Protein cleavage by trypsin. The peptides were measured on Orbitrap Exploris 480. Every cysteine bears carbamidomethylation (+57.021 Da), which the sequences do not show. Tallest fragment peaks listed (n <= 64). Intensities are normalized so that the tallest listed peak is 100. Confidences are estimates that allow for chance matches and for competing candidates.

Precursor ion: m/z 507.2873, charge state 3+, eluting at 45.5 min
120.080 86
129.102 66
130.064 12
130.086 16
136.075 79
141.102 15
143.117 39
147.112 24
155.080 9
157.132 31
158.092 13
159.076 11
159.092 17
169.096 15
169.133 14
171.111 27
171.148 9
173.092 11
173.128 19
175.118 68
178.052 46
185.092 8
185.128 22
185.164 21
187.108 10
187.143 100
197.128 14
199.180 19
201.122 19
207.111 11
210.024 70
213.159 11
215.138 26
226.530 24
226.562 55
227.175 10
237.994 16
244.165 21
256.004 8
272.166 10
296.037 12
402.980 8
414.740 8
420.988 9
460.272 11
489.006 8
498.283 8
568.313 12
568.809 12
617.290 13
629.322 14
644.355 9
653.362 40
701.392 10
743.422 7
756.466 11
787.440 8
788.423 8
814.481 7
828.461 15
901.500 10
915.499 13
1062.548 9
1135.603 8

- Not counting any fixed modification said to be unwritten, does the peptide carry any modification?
  Modifications to report: none.

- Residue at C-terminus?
  Lysine, symbol K.

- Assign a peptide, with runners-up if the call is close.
  TLGLTDYLDRKPK (0.99)

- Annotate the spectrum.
  147.112 → y(1)+ +K
244.165 → y(2)+ +P
756.466 → y(6)+
460.272 → y(7)++ +Y
1135.603 → y(9)+ +TD
568.313 → y(9)++
653.362 → y(11)++ +GL
215.138 → b(2)+ +TL
129.102 → y(1)-H2O+
130.086 → y(1)-NH3+
644.355 → y(11)-H2O++
701.392 → y(12)-NH3++
197.128 → b(2)-H2O+
187.143 → a(2)+
136.075 → immonium Y

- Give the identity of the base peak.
  The peak at m/z 187.143 is assigned to a(2)+, which represents the first 2 residues (TL), charge 1+, minus CO.

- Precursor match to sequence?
  Calculated m/z 507.2875 implies an error of -0.3 ppm.

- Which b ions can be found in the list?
  b2.